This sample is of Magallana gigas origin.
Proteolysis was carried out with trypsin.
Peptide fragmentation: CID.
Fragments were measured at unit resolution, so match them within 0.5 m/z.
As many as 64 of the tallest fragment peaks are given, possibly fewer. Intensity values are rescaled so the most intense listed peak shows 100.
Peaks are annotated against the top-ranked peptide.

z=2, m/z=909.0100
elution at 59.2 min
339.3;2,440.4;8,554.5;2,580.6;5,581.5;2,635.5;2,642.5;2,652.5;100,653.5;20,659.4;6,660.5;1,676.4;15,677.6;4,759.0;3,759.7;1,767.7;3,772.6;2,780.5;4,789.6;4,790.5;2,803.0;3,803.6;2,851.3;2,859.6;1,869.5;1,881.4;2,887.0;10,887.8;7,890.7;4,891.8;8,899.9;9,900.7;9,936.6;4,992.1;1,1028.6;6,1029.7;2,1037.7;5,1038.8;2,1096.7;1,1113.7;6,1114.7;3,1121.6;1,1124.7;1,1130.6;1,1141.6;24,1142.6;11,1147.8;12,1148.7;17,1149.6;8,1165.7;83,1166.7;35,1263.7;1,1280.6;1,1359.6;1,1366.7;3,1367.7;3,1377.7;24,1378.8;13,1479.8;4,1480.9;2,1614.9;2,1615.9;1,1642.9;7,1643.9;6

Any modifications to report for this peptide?
Modifications to report: none.

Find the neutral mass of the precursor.
Taking the proton mass 1.00728 off the m/z and then multiplying by 2 gives 1816.005 Da.

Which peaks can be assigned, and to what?
676.4 y5; 789.6 y6; 936.6 y7; 1037.7 y8; 1165.7 y9; 1377.7 y11; 767.7 y12 2+; 803.0 y13 2+; 440.4 b4; 652.5 b6; 780.5 b7; 881.4 b8; 1028.6 b9; 1141.6 b10; 1366.7 b12; 1479.8 b13; 1642.9 b14; 659.4 y5-NH3; 1147.8 y9-H2O; 1148.7 y9-NH3; 635.5 b6-NH3; 1113.7 a10; 899.9 prec-H2O 2+; 653.5 b6 isotope; 660.5 y5-NH3 isotope; 677.6 y5 isotope; 790.5 y6 isotope; 1029.7 b9 isotope; 1038.8 y8 isotope; 1142.6 b10 isotope; 1149.6 y9-NH3 isotope; 1166.7 y9 isotope; 1367.7 b12 isotope; 1378.8 y11 isotope; 1480.9 b13 isotope; 1643.9 b14 isotope

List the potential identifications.
1) VLARPDQTFLPQIYR 99%

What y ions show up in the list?
y5, y6, y7, y8, y9, y11, y12 and y13.

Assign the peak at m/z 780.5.
mz=780.5; ion=b7; description=the first 7 residues (VLARPDQ), charge 1+

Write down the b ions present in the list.
b4, b6, b7, b8, b9, b10, b12, b13 and b14.

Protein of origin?
Prohibitin (A0A8W8K0N9), residues 105 to 119.